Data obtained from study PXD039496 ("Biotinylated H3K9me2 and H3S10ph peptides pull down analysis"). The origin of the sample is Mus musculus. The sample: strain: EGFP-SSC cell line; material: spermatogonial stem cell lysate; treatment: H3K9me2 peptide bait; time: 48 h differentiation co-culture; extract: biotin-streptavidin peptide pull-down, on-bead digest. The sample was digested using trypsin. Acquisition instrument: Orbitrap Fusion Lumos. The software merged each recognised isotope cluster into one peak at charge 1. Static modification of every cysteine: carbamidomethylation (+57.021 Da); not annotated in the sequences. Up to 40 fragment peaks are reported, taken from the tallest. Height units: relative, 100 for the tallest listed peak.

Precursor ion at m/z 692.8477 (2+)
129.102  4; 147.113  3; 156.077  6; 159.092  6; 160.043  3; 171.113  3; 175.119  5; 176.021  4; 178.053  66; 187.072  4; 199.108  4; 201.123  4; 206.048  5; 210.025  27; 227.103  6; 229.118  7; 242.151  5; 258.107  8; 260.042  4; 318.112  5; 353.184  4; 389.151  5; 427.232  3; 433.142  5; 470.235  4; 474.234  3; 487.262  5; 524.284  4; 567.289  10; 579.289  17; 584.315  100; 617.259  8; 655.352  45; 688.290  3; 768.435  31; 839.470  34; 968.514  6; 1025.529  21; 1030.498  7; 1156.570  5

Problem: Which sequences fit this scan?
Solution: LDMGEALAPPSQR [very strong]

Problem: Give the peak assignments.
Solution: [(584.315, "y5"), (655.352, "y6"), (839.470, "y8"), (768.435, "y7"), (1025.529, "y10"), (567.289, "y5-NH3"), (617.259, "b6"), (258.107, "int(GEA)"), (229.118, "b2"), (968.514, "y9"), (487.262, "y4"), (1156.570, "y11"), (433.142, "int(DMGE)"), (318.112, "int(MGE)"), (175.119, "y1"), (389.151, "int(MGEA)"), (470.235, "y4-NH3"), (201.123, "a2"), (187.072, "int(GE)"), (353.184, "int(APPS)")]

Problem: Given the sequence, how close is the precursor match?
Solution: That is an error of -0.6 ppm, since the calculated m/z is 692.8481.

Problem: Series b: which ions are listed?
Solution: b2 and b6.

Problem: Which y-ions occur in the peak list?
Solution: y1, y4, y5, y6, y7, y8, y9, y10 and y11.

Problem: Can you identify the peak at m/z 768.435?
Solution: The peak at m/z 768.435 is the ion y7, which here means the last 7 residues (LAPPSQR), charge 1+.